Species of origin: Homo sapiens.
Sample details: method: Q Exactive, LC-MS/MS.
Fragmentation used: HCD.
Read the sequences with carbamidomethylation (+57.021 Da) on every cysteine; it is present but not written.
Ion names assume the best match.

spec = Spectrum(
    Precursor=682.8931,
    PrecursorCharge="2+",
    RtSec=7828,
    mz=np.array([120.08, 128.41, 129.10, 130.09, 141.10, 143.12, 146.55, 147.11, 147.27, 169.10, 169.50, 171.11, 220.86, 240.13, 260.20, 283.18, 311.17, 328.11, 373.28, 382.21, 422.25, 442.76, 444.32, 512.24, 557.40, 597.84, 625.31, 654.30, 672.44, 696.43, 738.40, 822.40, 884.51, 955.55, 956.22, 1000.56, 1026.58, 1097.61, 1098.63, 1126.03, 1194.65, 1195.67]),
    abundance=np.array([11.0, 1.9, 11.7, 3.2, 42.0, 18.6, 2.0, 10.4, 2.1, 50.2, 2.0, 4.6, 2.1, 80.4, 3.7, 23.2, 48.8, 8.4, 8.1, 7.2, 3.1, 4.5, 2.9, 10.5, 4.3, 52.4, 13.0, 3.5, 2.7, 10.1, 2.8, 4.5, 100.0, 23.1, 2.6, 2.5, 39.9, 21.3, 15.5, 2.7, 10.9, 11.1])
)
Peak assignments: y8 at 884.51, internal-PAA at 240.13, y12 2+ at 597.84, internal-PA at 169.10, internal-PAAA at 311.17, internal-PA-CO at 141.10, y10 at 1026.58, y9 at 955.55, y11 at 1097.61, a2 at 143.12, internal-PDDLAL at 625.31, y1-H2O at 129.10, y12 isotope at 1195.67, y12 at 1194.65, internal-PDDLA at 512.24, y1 at 147.11, internal-PDD at 328.11, y3 at 373.28, b2 at 171.11, y8 2+ at 442.76, y5 at 557.40, y2 at 260.20, y1-NH3 at 130.09, y4 at 444.32, y6 at 672.44
Proposed peptide: AVPAAAPDDLALLK, confident
Mods: none
Chemical formula: C62H105N15O19
Mass error: +0.4 ppm
Intensity explained: 86%
Backbone bonds with an ion: 11 of 13
From protein: Protein LYRIC (MTDH, Q86UE4)
Position in protein: 94-107
Species: Homo sapiens
Measured neutral mass: 1363.772 Da
Residues whose order the peaks leave open: A1-V2, P7-D8